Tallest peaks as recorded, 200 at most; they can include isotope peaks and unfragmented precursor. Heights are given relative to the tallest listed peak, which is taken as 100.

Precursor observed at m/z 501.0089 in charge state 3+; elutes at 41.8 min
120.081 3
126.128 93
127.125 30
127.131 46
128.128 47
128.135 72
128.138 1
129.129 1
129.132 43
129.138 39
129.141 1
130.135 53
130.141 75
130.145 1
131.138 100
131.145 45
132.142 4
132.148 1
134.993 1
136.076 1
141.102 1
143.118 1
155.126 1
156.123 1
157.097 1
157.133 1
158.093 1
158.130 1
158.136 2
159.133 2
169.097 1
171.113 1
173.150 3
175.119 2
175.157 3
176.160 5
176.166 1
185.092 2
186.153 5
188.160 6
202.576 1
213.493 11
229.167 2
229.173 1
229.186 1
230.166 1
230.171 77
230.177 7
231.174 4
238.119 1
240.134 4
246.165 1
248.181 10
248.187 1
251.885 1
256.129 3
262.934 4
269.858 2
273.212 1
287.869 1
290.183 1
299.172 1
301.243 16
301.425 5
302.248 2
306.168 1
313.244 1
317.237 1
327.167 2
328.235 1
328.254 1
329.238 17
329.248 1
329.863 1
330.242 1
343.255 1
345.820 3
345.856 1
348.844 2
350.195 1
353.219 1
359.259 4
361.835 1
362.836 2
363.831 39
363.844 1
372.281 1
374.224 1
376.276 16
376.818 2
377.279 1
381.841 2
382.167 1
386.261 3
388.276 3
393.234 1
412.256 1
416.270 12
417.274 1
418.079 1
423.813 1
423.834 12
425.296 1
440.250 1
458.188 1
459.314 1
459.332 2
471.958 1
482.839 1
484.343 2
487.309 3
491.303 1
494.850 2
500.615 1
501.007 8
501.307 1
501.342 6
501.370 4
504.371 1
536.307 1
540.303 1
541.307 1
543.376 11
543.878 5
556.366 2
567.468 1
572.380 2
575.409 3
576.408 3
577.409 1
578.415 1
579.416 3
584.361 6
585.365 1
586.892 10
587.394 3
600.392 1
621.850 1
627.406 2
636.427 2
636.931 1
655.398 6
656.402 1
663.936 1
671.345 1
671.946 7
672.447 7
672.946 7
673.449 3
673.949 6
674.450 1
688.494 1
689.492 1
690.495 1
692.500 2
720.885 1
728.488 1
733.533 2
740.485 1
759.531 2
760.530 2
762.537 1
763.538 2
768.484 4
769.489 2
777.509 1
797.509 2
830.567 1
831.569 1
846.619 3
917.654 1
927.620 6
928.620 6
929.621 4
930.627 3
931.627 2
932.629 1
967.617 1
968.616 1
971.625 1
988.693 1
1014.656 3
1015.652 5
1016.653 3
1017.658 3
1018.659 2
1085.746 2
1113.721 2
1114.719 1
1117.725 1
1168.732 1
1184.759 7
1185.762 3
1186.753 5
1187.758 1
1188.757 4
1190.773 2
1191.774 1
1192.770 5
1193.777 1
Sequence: (+229.16)-VSPAALK(+229.16)K(+229.16)
Probability correct: 99%
Molecular formula: C61[13C]12H128N13[15N]3O16 | Theoretical neutral mass: 1500.0008 Da | Mass error: +2.7 ppm | Residues the ladder does not order: none
Peak identities:
| m/z | ion |
|---|---|
| 131.138 | reporter ion |
| 126.128 | reporter ion |
| 230.171 | tag ion |
| 130.141 | reporter ion |
| 128.135 | reporter ion |
| 130.135 | reporter ion |
| 128.128 | reporter ion |
| 127.131 | reporter ion |
| 131.145 | reporter ion |
| 129.132 | reporter ion |
| 129.138 | reporter ion |
| 127.125 | reporter ion |
| 329.238 | b1 |
| 301.243 | a1 |
| 376.276 | y1 |
| 416.270 | b2 |
| 543.376 | y6++ |
| 586.892 | y7++ |
| 501.007 | parent+++ |
| 584.361 | b4 |
| 655.398 | b5 |
| 501.342 | parent+++ isotope |
| 543.878 | y6++ isotope |
| 231.174 | tag ion isotope |
| 132.142 | reporter ion isotope |
| 240.134 | internal PAA |
| 768.484 | b6 |
| 256.129 | internal SPA |
| 388.276 | a2 |
| 587.394 | y7++ isotope |
| 846.619 | y3 |
| 627.406 | a5 |
| 302.248 | a1 isotope |
| 327.167 | internal SPAA |
| 459.332 | y4++ |
| 733.533 | y2 |
| 556.366 | a4 |
| 494.850 | y5++ |
| 1085.746 | y6 |
| 769.489 | b6 isotope |
| 377.279 | y1 isotope |
| 656.402 | b5 isotope |
| 917.654 | y4 |
| 238.119 | internal SPA-H2O |
| 423.813 | y3++ |
| 129.129 | reporter ion |
| 129.141 | reporter ion |
| 330.242 | b1 isotope |
| 130.145 | reporter ion |
| 417.274 | b2 isotope |
| 585.365 | b4 isotope |
| 988.693 | y5 |
| 132.148 | reporter ion isotope |
| 740.485 | a6 |
| 128.138 | reporter ion |
| 353.219 | internal PAAL |

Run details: Species of origin: Mus musculus. Sample details: run type: fraction series; material: hippocampus; time: 12 months of age; extract: RIPA-insoluble fraction (8 M urea, 2% SDS); tmt mix: wild type and N40K transgenic; fraction: 35. The protein sample was treated with trypsin for digestion. Fragmentation was carried out by HCD, with Q Exactive HF as the instrument.